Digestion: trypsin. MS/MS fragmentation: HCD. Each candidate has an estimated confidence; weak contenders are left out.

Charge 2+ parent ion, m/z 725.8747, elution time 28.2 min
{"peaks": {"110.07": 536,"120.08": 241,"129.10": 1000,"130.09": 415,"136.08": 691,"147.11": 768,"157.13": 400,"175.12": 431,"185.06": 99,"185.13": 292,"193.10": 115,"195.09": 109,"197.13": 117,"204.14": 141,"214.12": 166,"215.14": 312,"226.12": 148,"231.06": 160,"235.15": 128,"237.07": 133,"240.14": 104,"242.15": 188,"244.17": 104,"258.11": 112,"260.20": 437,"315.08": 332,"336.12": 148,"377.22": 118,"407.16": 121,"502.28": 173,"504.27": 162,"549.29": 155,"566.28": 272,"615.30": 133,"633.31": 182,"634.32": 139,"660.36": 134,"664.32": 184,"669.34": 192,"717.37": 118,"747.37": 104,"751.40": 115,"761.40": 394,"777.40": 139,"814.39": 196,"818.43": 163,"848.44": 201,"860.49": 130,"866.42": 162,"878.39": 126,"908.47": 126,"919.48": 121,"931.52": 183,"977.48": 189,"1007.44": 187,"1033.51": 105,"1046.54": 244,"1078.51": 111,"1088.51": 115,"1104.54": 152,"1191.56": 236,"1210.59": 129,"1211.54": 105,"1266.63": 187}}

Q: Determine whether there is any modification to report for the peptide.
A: No, there is none to report.

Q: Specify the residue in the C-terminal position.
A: It is lysine (K).

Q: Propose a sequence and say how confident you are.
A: {"LAGYDAVKEEDLK": "99%"}

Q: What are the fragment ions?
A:
147.11	y1
260.20	y2
504.27	y4
633.31	y5
761.40	y6
860.49	y7
931.52	y8
1046.54	y9
1266.63	y11
669.34	y12++
185.13	b2
242.15	b3
1191.56	b11
129.10	y1-H2O
130.09	y1-NH3
615.30	y5-H2O
157.13	a2
717.37	precursor-NH3++
336.12	internal-GYD
407.16	internal-AGYD
136.08	imm(Y)